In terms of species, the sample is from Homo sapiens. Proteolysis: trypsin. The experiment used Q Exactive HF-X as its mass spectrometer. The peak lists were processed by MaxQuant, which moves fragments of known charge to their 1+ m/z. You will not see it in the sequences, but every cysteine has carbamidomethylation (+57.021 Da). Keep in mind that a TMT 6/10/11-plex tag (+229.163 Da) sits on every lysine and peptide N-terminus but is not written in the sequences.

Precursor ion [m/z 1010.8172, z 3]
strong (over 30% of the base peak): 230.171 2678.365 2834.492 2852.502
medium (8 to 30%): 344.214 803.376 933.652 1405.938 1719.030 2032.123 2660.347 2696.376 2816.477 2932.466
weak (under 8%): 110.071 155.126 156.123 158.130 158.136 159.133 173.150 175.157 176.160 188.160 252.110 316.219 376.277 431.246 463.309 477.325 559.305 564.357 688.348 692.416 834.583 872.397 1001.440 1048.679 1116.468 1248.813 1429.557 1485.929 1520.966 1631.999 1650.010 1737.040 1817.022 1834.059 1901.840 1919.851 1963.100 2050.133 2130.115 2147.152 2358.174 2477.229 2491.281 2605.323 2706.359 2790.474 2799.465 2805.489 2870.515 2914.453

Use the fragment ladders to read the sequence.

Precursor record: m/z 1010.8172 | charge 3+ | neutral mass 3029.430 Da.

y series from the C-terminal end, starting value H2O + H+ (19.018):
y1 376.277: +357.259 = K(+229.16)
y2 477.325: +101.048 = T
y3 834.583: +357.258 = K(+229.16)
y4 933.652: +99.069 = V
y5 1048.679: +115.027 = D
y6 1405.938: +357.259 = K(+229.16)
y7 1520.966: +115.028 = D
y8 1650.010: +129.044 = E
y9 1817.022: +167.012 = S(+79.97)
Remaining mass between the last y ion and MH+: 1213.42 = a gap (residues unknown)

The b series goes from the N-terminus, and its starting value is a proton (1.007):
b1 344.214: +343.207 = N with the terminal +229.16
b2 431.246: +87.032 = S
b3 559.305: +128.059 = Q
b4 688.348: +129.043 = E
b5 803.376: +115.028 = D

b 803.376 plus y 1817.022 differs from the neutral mass plus two protons by 411.05 = a gap (residues unknown)

These singly charged ions give only part of the sequence: NSQED[411.05]S(ph)EDKDVKTK.

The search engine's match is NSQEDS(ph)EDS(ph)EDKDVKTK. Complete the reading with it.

S(ph)ED weighs 411.068, for the gap of 411.05.
Its calculated mass is 3029.429 Da, and the precursor gives 3029.430.

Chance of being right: 99%
Identified fragments: 376.277 = y1 | 477.325 = y2 | 834.583 = y3 | 933.652 = y4 | 1048.679 = y5 | 1405.938 = y6 | 1520.966 = y7 | 1650.010 = y8 | 1817.022 = y9 | 344.214 = b1 | 431.246 = b2 | 559.305 = b3 | 688.348 = b4 | 803.376 = b5 | 1631.999 = y8-18 | 1719.030 = y9-98 | 1834.059 = y10-98 | 1963.100 = y11-98 | 2130.115 = y12-98 | 872.397 = b6-98 | 1001.440 = b7-98 | 1116.468 = b8-98 | 316.219 = a1 | 230.171 = cleaved tag